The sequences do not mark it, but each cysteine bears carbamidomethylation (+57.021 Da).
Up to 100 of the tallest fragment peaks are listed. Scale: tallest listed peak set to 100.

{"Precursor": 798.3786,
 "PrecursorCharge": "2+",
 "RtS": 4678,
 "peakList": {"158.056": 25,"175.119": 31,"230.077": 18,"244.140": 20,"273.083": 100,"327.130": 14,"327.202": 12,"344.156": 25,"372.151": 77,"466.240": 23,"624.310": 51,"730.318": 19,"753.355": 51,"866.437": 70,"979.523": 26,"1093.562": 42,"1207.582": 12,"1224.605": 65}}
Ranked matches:
* [Carbamyl]-NDVMNLLESAGFSR 0.99
Monoisotopic mass: 1594.7410 Da
Precursor mass error: +1.1 ppm
Share of listed intensity explained: 94%
Bonds covered: 10 of 13
Protein's organism: Homo sapiens
Residues the ladder does not order: S9-A10, G11-S13
Marked peaks: 273.083 -> b2; 372.151 -> b3; 866.437 -> y8; 1224.605 -> y11; 624.310 -> y6; 753.355 -> y7; 1093.562 -> y10; 175.119 -> y1; 979.523 -> y9; 158.056 -> b1; 344.156 -> a3; 466.240 -> y4; 244.140 -> y2-H2O; 730.318 -> b6; 1207.582 -> y11-NH3

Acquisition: Organism: Homo sapiens. Sample details: clinical group: histologically normal; time: adult; material: CD4+ T cells; extract: basic reversed-phase peptide fractionation; method: basic reversed-phase fractionation, LTQ Orbitrap Elite; fraction: 13. Digestion enzyme: trypsin. Dissociation method: HCD.